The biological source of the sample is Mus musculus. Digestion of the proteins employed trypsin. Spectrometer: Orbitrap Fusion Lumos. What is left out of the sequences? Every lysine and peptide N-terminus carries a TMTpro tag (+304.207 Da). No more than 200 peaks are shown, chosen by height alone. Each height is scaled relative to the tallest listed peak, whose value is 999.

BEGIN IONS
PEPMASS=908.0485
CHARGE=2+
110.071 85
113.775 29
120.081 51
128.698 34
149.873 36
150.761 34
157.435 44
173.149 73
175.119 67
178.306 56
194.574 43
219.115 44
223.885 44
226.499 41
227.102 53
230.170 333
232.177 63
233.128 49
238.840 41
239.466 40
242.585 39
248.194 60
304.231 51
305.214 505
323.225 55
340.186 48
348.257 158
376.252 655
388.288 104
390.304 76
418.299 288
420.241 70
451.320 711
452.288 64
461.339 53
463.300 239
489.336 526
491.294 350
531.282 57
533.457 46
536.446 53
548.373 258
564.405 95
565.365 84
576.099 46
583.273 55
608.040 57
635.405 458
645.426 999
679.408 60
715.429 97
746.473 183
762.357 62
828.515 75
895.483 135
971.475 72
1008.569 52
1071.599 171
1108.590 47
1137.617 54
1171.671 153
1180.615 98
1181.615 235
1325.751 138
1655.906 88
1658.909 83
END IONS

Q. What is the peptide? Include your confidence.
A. ALPELAGDVPPK - 99%

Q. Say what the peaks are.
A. 305.214 tag ion | 340.186 int. LPE | 348.257 a1 | 376.252 b1 | 451.320 y1 | 461.339 a2 | 489.336 b2 | 548.373 y2 | 583.273 int. PELAGD | 645.426 y3 | 715.429 b4 | 828.515 b5 | 1071.599 b8

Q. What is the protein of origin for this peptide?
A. Vacuolar protein sorting-associated protein 37C (Vps37c, Q8R105), residues 162 to 173.